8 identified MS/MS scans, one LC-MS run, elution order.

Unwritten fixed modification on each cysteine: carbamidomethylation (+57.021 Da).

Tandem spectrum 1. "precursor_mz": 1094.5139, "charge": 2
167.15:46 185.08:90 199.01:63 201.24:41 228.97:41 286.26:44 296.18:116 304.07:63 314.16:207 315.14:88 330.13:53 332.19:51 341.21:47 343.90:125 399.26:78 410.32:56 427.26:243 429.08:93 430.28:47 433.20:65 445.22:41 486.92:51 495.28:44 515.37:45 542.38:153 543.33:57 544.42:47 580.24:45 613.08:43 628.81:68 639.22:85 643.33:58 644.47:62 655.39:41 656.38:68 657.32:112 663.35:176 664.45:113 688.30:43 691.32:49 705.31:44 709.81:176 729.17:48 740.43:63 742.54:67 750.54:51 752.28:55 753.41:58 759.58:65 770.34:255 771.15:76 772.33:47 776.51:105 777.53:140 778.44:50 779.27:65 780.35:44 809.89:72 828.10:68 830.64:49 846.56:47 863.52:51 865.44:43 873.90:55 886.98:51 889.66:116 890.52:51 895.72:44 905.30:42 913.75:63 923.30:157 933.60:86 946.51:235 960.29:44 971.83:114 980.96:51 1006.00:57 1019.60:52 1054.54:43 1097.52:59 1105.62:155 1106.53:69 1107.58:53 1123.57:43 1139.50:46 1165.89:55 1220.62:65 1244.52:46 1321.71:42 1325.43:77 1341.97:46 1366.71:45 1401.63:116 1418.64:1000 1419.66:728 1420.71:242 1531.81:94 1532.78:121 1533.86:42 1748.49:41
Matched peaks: y2 at 304.07 | y3 at 433.20 | y5 at 663.35 | y6 at 776.51 | y7 at 889.66 | y9 at 1105.62 | y10 at 1220.62 | y11 at 1321.71 | y12 at 1418.64 | y12++ at 709.81 | y13 at 1531.81 | y16++ at 923.30 | b3 at 343.90 | b6 at 657.32 | b7 at 770.34 | y2-H2O at 286.26 | y12-NH3 at 1401.63 | b6-H2O at 639.22 | b7-H2O at 752.28 | a2 at 201.24 | a7 at 742.54 | b7 M+1 at 771.15 | y7 M+1 at 890.52 | y9 M+1 at 1106.53 | y12 M+1 at 1419.66
Candidates, best first: {"DLDPSELPTDSEIITEEER": 0.99}
Mods: none | Intensity explained: 44% | Bond coverage: 11 of 18 | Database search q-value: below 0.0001 | Precursor neutral mass: 2187.013 Da

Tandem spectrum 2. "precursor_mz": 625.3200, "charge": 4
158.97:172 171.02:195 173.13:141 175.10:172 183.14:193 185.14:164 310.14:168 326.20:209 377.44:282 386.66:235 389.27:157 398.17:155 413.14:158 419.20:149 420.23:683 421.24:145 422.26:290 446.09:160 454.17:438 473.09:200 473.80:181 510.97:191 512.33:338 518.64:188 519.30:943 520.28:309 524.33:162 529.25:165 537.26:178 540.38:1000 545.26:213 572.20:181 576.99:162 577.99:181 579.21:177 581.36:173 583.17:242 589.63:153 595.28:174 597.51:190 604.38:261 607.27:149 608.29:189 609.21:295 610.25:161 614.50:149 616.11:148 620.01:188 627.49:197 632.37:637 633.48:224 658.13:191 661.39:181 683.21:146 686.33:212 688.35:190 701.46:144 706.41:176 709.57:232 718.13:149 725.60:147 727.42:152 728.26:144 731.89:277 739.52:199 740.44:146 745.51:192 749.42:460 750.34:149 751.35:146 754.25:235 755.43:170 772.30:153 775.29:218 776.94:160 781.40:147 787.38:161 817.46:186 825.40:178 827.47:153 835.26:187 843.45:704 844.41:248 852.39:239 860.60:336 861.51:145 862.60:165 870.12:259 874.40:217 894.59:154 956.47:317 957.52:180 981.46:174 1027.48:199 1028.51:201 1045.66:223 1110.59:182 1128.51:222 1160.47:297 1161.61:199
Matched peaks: y1 at 175.10 | y4 at 420.23 | y5 at 519.30 | y6 at 632.37 | y7 at 745.51 | y8 at 860.60 | y10 at 1045.66 | b3 at 310.14 | b5 at 572.20 | b7 at 772.30 | b7++ at 386.66 | b8 at 843.45 | b9 at 956.47 | b10 at 1027.48 | b11 at 1128.51 | b8-H2O at 825.40 | y10-NH3 or y20-H2O++ at 1028.51 | y4 M+1 at 421.24 | y5 M+1 at 520.28 | y6 M+1 at 633.48 | b8 M+1 at 844.41 | y8 M+1 at 861.51 | b9 M+1 at 957.52
Candidates, best first: {"AHTDM[Oxidation]VTAIATPIDNADIIVSASR": 0.99}
Mods: oxidation on M5 | Intensity explained: 31% | Bond coverage: 14 of 23 | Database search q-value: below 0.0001 | Protein's organism: Arabidopsis thaliana | Precursor neutral mass: 2497.251 Da

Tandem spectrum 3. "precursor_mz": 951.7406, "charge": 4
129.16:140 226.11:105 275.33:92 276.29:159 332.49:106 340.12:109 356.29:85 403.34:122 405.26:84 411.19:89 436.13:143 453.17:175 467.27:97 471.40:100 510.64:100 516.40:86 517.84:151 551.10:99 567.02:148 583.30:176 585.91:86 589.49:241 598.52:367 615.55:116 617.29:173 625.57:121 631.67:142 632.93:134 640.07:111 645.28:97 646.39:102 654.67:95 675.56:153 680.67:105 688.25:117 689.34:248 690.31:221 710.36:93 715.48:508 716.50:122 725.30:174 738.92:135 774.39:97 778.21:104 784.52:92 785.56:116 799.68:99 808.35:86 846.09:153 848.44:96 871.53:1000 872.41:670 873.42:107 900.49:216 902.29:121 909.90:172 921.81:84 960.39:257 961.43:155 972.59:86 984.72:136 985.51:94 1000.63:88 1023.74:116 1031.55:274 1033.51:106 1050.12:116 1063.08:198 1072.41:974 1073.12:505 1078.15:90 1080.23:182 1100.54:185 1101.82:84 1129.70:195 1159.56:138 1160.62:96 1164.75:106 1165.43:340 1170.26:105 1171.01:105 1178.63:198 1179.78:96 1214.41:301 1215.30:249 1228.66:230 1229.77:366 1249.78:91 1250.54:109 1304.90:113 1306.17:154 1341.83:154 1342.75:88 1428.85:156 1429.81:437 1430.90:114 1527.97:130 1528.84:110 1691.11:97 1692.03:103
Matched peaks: y2 at 275.33 | y3 at 403.34 | y4 at 516.40 | y7 at 871.53 | y10 at 1228.66 | y11 at 1341.83 | y12 at 1428.85 | y14++ at 846.09 | y17++ at 1023.74 | y18++ at 1072.41 | y20++ at 1164.75 | y21++ at 1214.41 | y22++ at 1249.78 | b2 at 276.29 | b3 at 405.26 | b5 at 617.29 | b9 at 1031.55 | b10 at 1178.63 | b12++ at 689.34 | b13++ at 738.92 | y1-H2O at 129.16 | y6 or b14++ at 774.39 | y8 or b18-H2O++ at 984.72 | y13 or y27-H2O++ at 1527.97 | y7 M+1 at 872.41 | b10 M+1 at 1179.78 | y11 M+1 at 1342.75
Candidates, best first: {"FKELVDDLAM[Oxidation]QAVANPQVQYVSIEDIPEEIKQK": 0.99}
Mods: oxidation on M10 | Intensity explained: 36% | Bond coverage: 18 of 32 | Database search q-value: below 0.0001 | Precursor neutral mass: 3802.933 Da

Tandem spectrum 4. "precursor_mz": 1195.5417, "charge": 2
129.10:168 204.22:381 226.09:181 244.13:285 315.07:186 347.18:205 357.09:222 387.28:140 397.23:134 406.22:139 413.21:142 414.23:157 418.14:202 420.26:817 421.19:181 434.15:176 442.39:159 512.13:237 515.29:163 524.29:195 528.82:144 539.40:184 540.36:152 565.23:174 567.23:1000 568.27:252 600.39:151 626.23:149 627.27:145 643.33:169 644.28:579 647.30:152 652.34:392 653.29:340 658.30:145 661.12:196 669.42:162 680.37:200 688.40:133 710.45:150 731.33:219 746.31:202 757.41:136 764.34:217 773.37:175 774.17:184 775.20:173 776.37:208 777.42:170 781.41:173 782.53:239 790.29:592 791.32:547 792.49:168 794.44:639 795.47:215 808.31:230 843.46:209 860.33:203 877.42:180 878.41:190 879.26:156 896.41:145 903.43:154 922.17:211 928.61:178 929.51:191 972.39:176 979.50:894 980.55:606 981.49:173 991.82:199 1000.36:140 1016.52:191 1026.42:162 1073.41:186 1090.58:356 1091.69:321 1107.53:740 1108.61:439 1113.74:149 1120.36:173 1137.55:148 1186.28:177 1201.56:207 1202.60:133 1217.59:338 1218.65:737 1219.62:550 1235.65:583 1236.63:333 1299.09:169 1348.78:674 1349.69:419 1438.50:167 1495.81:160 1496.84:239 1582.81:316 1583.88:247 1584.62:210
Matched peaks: y2 at 204.22 | y4 at 420.26 | y5 at 567.23 | y6 at 680.37 | y7 at 794.44 | y9 at 979.50 | y10 at 1107.53 | y11 at 1235.65 | y12 at 1348.78 | y13 at 1495.81 | y14 at 1582.81 | b2 at 244.13 | b6 at 661.12 | b7 at 808.31 | y1-H2O at 129.10 | y10-NH3 at 1090.58 | y11-NH3 at 1218.65 | b2-H2O at 226.09 | b3-H2O at 357.09 | b4-H2O at 414.23 | b6-H2O at 643.33 | b6-NH3 at 644.28 | b7-H2O at 790.29 | b8-H2O at 877.42 | b8-NH3 at 878.41 | b10-H2O at 1137.55 | a3 at 347.18 | y4 M+1 at 421.19 | y5 M+1 at 568.27 | y7 M+1 at 795.47 | y9 M+1 at 980.55 | y10 M+1 at 1108.61 | y11-NH3 M+1 at 1219.62 | y11 M+1 at 1236.63 | y12 M+1 at 1349.69 | y14 M+1 at 1583.88
Candidates, best first: {"ENMGDNFSFLQQGQNLFSEGK": 0.99}
Mods: none | Intensity explained: 54% | Bond coverage: 13 of 20 | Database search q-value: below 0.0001 | Precursor neutral mass: 2389.069 Da

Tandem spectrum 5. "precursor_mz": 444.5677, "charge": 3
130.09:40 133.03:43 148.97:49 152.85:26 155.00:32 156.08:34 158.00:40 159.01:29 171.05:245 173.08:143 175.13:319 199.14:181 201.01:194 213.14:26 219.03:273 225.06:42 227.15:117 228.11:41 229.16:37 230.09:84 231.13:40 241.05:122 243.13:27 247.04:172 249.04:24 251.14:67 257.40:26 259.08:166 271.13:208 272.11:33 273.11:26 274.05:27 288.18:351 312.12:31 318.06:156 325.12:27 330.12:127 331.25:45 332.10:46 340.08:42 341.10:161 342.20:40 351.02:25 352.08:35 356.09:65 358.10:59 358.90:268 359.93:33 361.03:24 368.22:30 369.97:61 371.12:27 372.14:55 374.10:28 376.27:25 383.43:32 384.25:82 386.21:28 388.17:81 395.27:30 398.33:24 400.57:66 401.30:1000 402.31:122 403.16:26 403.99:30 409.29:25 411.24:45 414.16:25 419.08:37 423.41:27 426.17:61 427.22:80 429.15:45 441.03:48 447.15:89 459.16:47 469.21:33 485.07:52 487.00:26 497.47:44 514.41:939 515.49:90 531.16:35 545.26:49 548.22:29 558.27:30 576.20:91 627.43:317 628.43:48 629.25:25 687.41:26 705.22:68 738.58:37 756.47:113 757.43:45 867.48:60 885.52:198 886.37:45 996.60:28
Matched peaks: y1 at 175.13 | y2 at 288.18 | y3 at 401.30 | y4 at 514.41 | y5 at 627.43 | y6 at 756.47 | y7 at 885.52 | b2 at 247.04 | b3 at 318.06 | b4 at 447.15 | b5 at 576.20 | b6 at 705.22 | y2-NH3 at 271.13 | y3-NH3 at 384.25 | b4-H2O at 429.15 | a2 at 219.03 | y3 M+1 at 402.31 | y4 M+1 at 515.49 | y5 M+1 at 628.43 | y6 M+1 at 757.43 | y7 M+1 at 886.37
Candidates, best first: {"DMAEEELIILR": 0.99}
Mods: none | Intensity explained: 52% | Bond coverage: 9 of 10 | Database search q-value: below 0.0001 | Precursor neutral mass: 1330.681 Da

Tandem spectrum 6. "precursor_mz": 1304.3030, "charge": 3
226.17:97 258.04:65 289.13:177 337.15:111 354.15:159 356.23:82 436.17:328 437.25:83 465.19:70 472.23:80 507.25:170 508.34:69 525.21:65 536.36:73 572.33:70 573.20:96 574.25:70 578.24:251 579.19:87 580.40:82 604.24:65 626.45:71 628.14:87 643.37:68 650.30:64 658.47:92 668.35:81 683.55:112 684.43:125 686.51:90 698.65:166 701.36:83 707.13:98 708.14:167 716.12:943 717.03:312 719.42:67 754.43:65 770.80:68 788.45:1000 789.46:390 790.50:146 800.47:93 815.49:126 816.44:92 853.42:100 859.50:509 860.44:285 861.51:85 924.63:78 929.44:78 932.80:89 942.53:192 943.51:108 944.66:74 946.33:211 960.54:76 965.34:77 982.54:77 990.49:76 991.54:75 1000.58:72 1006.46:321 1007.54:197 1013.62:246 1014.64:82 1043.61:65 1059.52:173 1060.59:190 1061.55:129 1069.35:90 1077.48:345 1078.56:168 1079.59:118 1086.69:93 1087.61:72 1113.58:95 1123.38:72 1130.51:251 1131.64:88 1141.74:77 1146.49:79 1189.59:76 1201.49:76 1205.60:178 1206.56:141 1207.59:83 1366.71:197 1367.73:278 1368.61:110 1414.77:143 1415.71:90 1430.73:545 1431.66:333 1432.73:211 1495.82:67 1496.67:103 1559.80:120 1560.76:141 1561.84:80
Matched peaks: y3 at 289.13 | y4 at 436.17 | y5 at 507.25 | y6 at 578.24 | y8 at 788.45 | y9 at 859.50 | y10 at 1006.46 | y11 at 1077.48 | y12 at 1205.60 | y14 at 1430.73 | y14++ at 716.12 | y15 at 1559.80 | y19++ at 965.34 | b4 at 472.23 | b5 at 573.20 | b7 at 815.49 | b8 at 946.33 | b9 at 1059.52 | b10 at 1130.51 | b6-H2O at 668.35 | b8-NH3 at 929.44 | b19-H2O++ at 982.54 | y4 M+1 at 437.25 | y5 M+1 at 508.34 | y6 M+1 at 579.19 | y8 M+1 at 789.46 | y9 M+1 at 860.44 | y10 M+1 at 1007.54 | y11 M+1 at 1078.56 | b10 M+1 at 1131.64 | y12 M+1 at 1206.56 | y14 M+1 at 1431.66 | y15 M+1 at 1560.76
Candidates, best first: {"VDKETLEMLASLGM[Oxidation]SDTSGISAVEPQQAM[Oxidation]APIAAFGGR": 0.98}
Mods: oxidation on M14 and oxidation on M29 | Intensity explained: 54% | Bond coverage: 18 of 37 | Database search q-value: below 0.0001 | Protein's organism: Arabidopsis thaliana | Precursor neutral mass: 3909.887 Da

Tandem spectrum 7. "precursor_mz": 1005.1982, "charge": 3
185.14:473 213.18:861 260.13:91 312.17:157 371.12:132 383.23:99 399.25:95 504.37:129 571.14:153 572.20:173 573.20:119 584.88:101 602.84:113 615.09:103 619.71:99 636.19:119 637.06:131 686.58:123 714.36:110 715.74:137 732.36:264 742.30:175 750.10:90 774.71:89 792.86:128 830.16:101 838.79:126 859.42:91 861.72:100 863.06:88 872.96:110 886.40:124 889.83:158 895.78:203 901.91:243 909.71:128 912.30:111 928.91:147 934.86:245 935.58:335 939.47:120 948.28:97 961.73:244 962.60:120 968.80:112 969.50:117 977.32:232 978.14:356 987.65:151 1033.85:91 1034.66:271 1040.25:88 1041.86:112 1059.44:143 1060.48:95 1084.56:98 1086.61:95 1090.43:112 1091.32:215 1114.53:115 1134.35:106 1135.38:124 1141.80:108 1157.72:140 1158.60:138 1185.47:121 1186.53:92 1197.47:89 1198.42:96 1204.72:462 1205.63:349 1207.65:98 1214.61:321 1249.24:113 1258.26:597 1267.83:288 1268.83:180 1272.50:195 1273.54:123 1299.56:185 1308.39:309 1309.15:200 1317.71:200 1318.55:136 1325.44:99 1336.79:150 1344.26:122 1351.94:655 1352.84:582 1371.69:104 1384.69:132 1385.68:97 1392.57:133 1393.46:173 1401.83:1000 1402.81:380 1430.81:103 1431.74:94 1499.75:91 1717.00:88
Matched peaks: y2 at 260.13 | y4 at 504.37 | y6 at 732.36 | y10 at 1204.72 | y10++ at 602.84 | y11 at 1317.71 | y12 at 1430.81 | y20++ at 1134.35 | y21++ at 1214.61 | y23++ at 1308.39 | y24++ at 1351.94 | b2 at 213.18 | b3 at 312.17 | b4 at 399.25 | b21++ at 1141.80 | b22++ at 1198.42 | y6-H2O at 714.36 | a2 at 185.14 | y9 or y19++ at 1090.43 | y10 M+1 at 1205.63 | y11 M+1 at 1318.55 | y12 M+1 at 1431.74
Candidates, best first: {"LVVSTSCSLLHTAVDLINETKLDDEIK": 0.99}
Mods: only the fixed ones | Intensity explained: 29% | Bond coverage: 12 of 26 | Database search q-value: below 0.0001 | Precursor neutral mass: 3012.573 Da

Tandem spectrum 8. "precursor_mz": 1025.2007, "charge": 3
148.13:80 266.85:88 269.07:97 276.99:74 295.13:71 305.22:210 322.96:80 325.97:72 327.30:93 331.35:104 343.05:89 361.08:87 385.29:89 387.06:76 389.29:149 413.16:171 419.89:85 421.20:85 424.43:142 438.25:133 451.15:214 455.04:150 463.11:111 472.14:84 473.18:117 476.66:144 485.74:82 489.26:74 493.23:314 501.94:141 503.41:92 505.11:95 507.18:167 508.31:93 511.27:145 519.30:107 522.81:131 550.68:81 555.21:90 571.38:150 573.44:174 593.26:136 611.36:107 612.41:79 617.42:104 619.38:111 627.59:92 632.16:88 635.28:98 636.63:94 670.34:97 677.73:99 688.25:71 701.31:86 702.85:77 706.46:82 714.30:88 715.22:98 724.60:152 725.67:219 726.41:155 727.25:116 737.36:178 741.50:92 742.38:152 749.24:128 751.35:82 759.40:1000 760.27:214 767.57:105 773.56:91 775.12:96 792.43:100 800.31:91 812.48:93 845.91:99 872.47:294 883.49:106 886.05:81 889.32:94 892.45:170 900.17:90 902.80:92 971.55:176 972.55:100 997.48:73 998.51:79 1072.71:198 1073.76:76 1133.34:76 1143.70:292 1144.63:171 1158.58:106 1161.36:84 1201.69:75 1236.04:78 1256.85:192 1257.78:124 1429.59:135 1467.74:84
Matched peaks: y5 at 573.44 | y7 at 773.56 | y8 at 872.47 | y9 at 971.55 | y10 at 1072.71 | y11 at 1143.70 | y12 at 1256.85 | b2 at 295.13 | b2++ at 148.13 | b5 at 714.30 | b9 at 1158.58 | b12 at 1429.59 | b14++ at 800.31 | b22++ at 1201.69 | b2-H2O at 276.99 | y9 M+1 at 972.55 | y10 M+1 at 1073.76 | y11 M+1 at 1144.63 | y12 M+1 at 1257.78
Candidates, best first: {"YMQQYTDVELSALGM[Oxidation]AIATVVTVAEILK": 0.90}
Mods: oxidation on M15 | Intensity explained: 21% | Bond coverage: 13 of 27 | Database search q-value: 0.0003 | Protein's organism: Arabidopsis thaliana | Precursor neutral mass: 3072.580 Da

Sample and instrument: The specimen is from Arabidopsis thaliana. Sample conditions: treatment: CLE45 peptide; material: roots; dose: 20 nM; time: 3 h treatment; extract: anti-GFP immunoprecipitate, gel lane 15-250 kDa. The protein sample was treated with trypsin for digestion. The experiment used Orbitrap Fusion as its mass spectrometer. MS2 resolution: low (0.5 m/z tolerance).